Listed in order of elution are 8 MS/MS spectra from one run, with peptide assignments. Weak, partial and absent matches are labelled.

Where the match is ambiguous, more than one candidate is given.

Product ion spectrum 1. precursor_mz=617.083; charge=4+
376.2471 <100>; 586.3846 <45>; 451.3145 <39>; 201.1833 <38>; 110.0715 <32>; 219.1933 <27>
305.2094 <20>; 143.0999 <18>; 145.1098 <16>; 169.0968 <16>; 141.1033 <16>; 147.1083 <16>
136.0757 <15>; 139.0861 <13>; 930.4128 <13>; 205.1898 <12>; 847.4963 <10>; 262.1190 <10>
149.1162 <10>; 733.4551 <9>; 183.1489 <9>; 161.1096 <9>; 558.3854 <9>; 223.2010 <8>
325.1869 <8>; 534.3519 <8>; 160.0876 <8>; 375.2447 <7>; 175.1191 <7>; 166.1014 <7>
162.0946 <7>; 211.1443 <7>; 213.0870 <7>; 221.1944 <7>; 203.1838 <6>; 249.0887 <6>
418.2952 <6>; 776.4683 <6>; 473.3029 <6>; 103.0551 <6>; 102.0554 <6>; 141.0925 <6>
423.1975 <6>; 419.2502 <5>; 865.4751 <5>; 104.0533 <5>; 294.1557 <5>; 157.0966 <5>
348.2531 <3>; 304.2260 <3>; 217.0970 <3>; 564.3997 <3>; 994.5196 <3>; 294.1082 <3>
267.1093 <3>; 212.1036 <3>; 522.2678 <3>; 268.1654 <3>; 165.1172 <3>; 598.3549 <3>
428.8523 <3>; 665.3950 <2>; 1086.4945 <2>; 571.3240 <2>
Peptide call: [+304.2054]-APIFNPAVGVHEAEMM[+15.9949]K[+304.2054] [moderate] or [+304.2054]-APIFNPAVGVHEAEM[+15.9949]MK[+304.2054] [very low]
Too few site-determining ions to place the modification firmly.
Source protein: NAD(P) transhydrogenase, mitochondrial (A0A3Q1H1D4)
Species: Acanthochromis polyacanthus
Matched peaks (best match):
102.0554  imm E
104.0533  imm M
110.0715  imm H
268.1654  PAV internal
294.1557  GVH internal
305.2094  whole tag
325.1869  PAVG internal
348.2531  a_1
376.2471  b_1
423.1975  GVHE internal
451.3145  y_1
473.3029  b_2
534.3519  y_2-CH4SO
558.3854  a_3
586.3846  b_3
598.3549  y_2
665.3950  y_3-CH4SO
733.4551  b_4
847.4963  b_5
865.4751  y_5-CH4SO
994.5196  y_6-CH4SO

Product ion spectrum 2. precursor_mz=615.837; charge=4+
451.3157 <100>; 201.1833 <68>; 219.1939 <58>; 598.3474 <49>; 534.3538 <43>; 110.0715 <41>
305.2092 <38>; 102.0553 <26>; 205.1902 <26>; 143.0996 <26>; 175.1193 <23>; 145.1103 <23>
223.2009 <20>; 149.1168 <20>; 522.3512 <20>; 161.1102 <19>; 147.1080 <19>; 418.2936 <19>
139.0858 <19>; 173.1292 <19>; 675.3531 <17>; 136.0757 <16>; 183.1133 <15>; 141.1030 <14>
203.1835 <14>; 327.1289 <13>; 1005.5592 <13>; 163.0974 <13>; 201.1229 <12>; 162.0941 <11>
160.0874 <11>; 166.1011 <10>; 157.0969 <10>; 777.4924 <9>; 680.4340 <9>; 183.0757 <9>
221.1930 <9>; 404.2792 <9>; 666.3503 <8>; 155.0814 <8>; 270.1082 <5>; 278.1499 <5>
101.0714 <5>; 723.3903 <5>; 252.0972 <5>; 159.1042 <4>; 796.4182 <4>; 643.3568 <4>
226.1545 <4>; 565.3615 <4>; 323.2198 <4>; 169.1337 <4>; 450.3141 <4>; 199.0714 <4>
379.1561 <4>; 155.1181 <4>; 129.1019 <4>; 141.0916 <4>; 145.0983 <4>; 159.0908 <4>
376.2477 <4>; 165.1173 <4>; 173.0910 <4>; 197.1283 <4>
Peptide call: [+304.2054]-TIRPM[+15.9949]DVESIEASLM[+15.9949]K[+304.2054] [high]
Modified residues: an iTRAQ 8-plex tag on the N-terminus, oxidation on M5, oxidation on M15 and an iTRAQ 8-plex tag on K16
Bonds covered: 4 of 15
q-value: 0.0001
Order not fixed by the main ion series: T1-S9, I10-E11, A12-L14
Matched peaks:
102.0553  imm E
451.3157  y_1
534.3538  y_2-CH4SO
598.3474  y_2
666.3503  b_9-H2O^2+
675.3531  b_9^2+
723.3903  b_10-NH3^2+
796.4182  b_11^2+

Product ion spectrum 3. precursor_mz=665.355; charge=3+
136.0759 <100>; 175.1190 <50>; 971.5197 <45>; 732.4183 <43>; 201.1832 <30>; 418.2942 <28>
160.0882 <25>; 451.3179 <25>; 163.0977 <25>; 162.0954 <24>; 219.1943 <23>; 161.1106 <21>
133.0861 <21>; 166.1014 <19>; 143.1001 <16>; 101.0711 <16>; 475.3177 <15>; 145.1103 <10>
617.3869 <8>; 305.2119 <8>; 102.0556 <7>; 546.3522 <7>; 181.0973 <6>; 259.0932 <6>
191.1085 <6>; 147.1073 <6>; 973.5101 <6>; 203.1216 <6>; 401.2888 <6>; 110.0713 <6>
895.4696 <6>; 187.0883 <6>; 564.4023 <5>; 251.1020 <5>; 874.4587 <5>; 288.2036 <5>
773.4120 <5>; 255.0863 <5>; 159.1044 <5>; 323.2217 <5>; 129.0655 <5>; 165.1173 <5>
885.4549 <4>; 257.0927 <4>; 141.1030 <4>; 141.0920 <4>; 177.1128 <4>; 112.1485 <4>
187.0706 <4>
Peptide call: [+304.2054]-IGAADYQPTEQDILR [very high]
Modified residues: an iTRAQ 8-plex tag on the N-terminus
Bonds covered: 12 of 14
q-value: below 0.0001
Order not fixed by the main ion series: E10-D12
Matched peaks:
101.0711  imm Q
102.0556  imm E
129.0655  GA internal
136.0759  imm Y
175.1190  y_1
187.0706  AD internal
288.2036  y_2
305.2119  whole tag
401.2888  y_3
418.2942  b_1
475.3177  b_2
546.3522  b_3
617.3869  b_4
732.4183  b_5
773.4120  y_6
874.4587  y_7
895.4696  b_6
971.5197  y_8

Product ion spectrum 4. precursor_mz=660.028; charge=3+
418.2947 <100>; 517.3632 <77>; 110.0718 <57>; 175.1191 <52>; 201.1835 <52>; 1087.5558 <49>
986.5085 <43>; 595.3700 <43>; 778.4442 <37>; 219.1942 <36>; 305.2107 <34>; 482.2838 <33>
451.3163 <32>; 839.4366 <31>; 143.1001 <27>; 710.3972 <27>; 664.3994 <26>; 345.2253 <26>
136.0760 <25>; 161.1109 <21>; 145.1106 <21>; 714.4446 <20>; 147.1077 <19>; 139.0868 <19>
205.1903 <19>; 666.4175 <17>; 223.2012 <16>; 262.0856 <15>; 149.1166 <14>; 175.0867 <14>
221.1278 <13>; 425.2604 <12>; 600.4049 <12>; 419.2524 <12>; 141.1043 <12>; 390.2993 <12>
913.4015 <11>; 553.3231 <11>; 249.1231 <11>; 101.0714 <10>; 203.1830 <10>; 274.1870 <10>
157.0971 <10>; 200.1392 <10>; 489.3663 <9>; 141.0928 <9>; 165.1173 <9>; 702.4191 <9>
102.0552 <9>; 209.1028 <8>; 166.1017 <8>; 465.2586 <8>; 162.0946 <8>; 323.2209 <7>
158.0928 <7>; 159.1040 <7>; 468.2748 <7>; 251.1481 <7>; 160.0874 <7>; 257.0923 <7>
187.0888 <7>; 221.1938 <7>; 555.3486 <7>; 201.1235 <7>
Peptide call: [+304.2054]-LVM[+15.9949]NLTFEDIHAVR [very high]
Modified residues: an iTRAQ 8-plex tag on the N-terminus and oxidation on M3
Bonds covered: 13 of 13
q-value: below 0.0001
Source protein: Cellular retinoic acid-binding protein 1 (A0A3Q1GP87)
Species: Acanthochromis polyacanthus
Order not fixed by the main ion series: none
Matched peaks:
102.0552  imm E
110.0718  imm H
158.0928  y_1-NH3
175.1191  y_1
209.1028  HA internal
221.1278  TF-CO internal
249.1231  TF internal
251.1481  IH internal
262.0856  M[+15.9949]N internal
274.1870  y_2
305.2107  whole tag
345.2253  y_3
390.2993  a_1
418.2947  b_1
465.2586  y_4-NH3
482.2838  y_4
489.3663  a_2
517.3632  b_2
595.3700  y_5
600.4049  b_3-CH4SO
664.3994  b_3
710.3972  y_6
714.4446  b_4-CH4SO
778.4442  b_4
839.4366  y_7
986.5085  y_8
1087.5558  y_9

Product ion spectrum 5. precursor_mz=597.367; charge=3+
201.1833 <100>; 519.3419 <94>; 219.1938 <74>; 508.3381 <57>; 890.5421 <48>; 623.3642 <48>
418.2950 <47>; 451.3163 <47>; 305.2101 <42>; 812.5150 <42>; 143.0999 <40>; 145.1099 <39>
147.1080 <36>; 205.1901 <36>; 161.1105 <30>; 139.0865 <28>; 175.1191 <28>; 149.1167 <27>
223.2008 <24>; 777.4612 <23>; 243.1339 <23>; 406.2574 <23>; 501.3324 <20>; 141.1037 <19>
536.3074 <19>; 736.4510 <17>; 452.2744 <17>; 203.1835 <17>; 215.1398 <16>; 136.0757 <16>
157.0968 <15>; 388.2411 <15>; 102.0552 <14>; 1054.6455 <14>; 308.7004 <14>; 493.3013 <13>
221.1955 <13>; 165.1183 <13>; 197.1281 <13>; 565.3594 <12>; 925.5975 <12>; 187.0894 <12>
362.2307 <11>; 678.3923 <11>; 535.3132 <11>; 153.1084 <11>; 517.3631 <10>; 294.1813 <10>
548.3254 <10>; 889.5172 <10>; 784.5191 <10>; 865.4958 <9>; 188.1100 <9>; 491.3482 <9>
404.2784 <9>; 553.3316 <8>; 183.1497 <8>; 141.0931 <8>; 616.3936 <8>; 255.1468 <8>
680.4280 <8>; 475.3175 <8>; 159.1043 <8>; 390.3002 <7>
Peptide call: [+304.2054]-TLPPVLELDGK[+304.2054] [very high]
Modified residues: an iTRAQ 8-plex tag on the N-terminus and an iTRAQ 8-plex tag on K11
Bonds covered: 9 of 10
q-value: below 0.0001
Source protein: Adenylyl cyclase-associated protein (A0A3Q1GGP0)
Species: Acanthochromis polyacanthus
Order not fixed by the main ion series: P4-V5
Matched peaks:
102.0552  imm E
294.1813  PPV internal
305.2101  whole tag
406.2574  b_1
451.3163  y_1
491.3482  a_2
501.3324  b_2-H2O
508.3381  y_2
519.3419  b_2
536.3074  PPVLE internal
616.3936  b_3
623.3642  y_3
736.4510  y_4
784.5191  a_5
812.5150  b_5
865.4958  y_5
925.5975  b_6
1054.6455  b_7

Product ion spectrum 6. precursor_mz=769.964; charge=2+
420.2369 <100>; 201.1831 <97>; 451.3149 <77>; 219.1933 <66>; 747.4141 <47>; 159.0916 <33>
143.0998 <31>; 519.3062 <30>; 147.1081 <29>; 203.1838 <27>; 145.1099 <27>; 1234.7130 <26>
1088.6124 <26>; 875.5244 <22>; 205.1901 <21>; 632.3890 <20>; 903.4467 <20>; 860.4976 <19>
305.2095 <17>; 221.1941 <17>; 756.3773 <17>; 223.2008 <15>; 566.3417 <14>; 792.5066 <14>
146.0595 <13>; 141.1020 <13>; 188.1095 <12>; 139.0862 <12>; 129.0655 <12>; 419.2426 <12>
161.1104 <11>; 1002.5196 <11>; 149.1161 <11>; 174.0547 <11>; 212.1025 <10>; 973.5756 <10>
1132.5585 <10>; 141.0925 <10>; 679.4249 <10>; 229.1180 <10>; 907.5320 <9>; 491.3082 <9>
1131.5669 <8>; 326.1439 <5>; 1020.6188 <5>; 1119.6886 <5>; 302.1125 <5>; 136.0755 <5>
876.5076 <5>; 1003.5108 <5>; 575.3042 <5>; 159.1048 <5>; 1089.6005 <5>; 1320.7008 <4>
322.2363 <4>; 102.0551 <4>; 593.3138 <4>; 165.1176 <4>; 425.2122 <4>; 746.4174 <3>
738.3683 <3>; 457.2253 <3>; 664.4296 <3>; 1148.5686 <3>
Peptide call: [+304.2054]-DVLDLLDK[+304.2054] [very high]
Modified residues: an iTRAQ 8-plex tag on the N-terminus and an iTRAQ 8-plex tag on K8
Bonds covered: 7 of 7
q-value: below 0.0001
Source protein: Tyrosine 3-monooxygenase/tryptophan 5-monooxygenase activation protein beta (A0A3Q1EX48)
Species: Acanthochromis polyacanthus
Order not fixed by the main ion series: none
Matched peaks:
305.2095  whole tag
420.2369  b_1
451.3149  y_1
457.2253  DLLD internal
491.3082  a_2
519.3062  b_2
566.3417  y_2
632.3890  b_3
679.4249  y_3
747.4141  b_4
792.5066  y_4
860.4976  b_5
907.5320  y_5
973.5756  b_6
1020.6188  y_6
1088.6124  b_7
1119.6886  y_7
Probably mixed in: [+304.2054]-NSSYFVEWIPNNVK[+304.2054], 3+, precursor 769.08. Ions: b_3 593.3138, y_3 664.4296, b_4 756.3773, y_5 875.5244, b_5 903.4467, b_6 1002.5196

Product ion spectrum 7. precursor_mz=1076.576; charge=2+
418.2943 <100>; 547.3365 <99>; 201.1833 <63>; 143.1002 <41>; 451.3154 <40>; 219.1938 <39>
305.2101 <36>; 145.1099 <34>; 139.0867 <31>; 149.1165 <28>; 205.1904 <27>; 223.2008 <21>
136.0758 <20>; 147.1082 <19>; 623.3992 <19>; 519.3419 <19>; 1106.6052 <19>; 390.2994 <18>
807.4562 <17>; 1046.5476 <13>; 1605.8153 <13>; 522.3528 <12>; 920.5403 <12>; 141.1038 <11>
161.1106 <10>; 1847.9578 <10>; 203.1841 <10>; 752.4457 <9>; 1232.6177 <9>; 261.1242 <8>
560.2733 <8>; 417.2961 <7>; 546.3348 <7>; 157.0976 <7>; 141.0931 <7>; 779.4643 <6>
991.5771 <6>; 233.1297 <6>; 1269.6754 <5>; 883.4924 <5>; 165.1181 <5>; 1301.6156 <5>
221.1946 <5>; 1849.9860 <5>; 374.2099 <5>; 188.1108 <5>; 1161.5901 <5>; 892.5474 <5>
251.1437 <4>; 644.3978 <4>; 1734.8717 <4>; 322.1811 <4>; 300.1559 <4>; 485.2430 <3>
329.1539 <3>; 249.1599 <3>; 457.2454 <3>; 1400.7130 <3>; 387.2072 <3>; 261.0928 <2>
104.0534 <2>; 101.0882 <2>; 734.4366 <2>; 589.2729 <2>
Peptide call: [+304.2054]-IEPYIADYMETAK[+304.2054] [very high]
Modified residues: an iTRAQ 8-plex tag on the N-terminus and an iTRAQ 8-plex tag on K13
Bonds covered: 12 of 12
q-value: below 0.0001
Source protein: Apolipoprotein A-I-1-like (A0A3Q1F658)
Species: Acanthochromis polyacanthus
Order not fixed by the main ion series: none
Matched peaks:
104.0534  imm M
136.0758  imm Y
233.1297  PY-CO internal
261.0928  ME internal
261.1242  PY internal
300.1559  IAD internal
374.2099  PYI internal
390.2994  a_1
418.2943  b_1
451.3154  y_1
519.3419  a_2
522.3528  y_2
547.3365  b_2
560.2733  PYIAD internal
623.3992  y_3
644.3978  b_3
734.4366  y_4-H2O
752.4457  y_4
779.4643  a_4
807.4562  b_4
883.4924  y_5
892.5474  a_5
920.5403  b_5
991.5771  b_6
1046.5476  y_6
1106.6052  b_7
1161.5901  y_7
1232.6177  y_8
1269.6754  b_8
1400.7130  b_9
1605.8153  y_11
1734.8717  y_12

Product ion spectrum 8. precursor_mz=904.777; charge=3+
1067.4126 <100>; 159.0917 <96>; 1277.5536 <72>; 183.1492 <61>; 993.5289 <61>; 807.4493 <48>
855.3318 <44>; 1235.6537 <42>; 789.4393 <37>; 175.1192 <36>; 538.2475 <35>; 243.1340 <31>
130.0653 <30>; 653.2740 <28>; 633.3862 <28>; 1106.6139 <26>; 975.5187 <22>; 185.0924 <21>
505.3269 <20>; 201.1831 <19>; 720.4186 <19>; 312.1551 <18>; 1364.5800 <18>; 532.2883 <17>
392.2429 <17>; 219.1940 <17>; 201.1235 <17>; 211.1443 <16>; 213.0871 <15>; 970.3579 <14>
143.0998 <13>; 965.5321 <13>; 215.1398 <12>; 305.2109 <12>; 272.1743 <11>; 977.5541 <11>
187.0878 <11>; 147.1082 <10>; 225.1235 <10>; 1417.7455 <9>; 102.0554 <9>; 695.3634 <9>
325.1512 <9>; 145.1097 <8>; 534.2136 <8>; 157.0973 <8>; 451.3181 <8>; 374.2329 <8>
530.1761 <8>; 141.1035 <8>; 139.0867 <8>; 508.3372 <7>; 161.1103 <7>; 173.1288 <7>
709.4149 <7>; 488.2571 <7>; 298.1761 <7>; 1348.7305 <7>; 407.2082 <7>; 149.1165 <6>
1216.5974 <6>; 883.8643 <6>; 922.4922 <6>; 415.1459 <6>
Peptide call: [+304.2054]-SIQSSWIELSPIPDSDDMTMR [very high]
Modified residues: an iTRAQ 8-plex tag on the N-terminus
Bonds covered: 17 of 20
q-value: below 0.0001
Order not fixed by the main ion series: P11-I12, S15-D16, T19-M20
Matched peaks:
102.0554  imm E
157.0973  SP-CO internal
159.0917  imm W
173.1288  LS-CO internal
175.1192  y_1
183.1492  PI-CO internal
185.0924  SP internal
201.1235  LS internal
211.1443  PI internal
213.0871  PD internal
215.1398  IE-CO internal
225.1235  IE-H2O internal
243.1340  IE internal
298.1761  LSP internal
305.2109  whole tag
392.2429  b_1
407.2082  y_3
415.1459  PDSD internal
505.3269  b_2
530.1761  PDSDD internal
534.2136  y_9^2+
538.2475  y_4
633.3862  b_3
653.2740  y_5
720.4186  b_4
789.4393  b_5-H2O
807.4493  b_5
855.3318  y_7
965.5321  a_6
970.3579  y_8
975.5187  b_6-H2O
993.5289  b_6
1067.4126  y_9
1106.6139  b_7
1235.6537  b_8
1277.5536  y_11
1348.7305  b_9
1364.5800  y_12

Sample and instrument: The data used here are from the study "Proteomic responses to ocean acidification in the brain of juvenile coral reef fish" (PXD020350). In terms of species, the sample is from Acanthochromis polyacanthus. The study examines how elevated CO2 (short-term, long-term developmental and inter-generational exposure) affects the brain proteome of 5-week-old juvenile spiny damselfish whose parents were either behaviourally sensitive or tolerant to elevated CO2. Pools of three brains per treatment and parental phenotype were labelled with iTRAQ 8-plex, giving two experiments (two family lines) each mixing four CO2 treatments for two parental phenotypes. Sample details: material: whole brain; time: juvenile, 5 weeks old; extract: protein, tryptic peptides, SCX fractionated; mixed channels: control and elevated CO2 (short-term, long-term, inter-generational) for sensitive and tolerant parental phenotypes. Cleavage enzyme: trypsin. For these measurements the instrument was Q Exactive HF.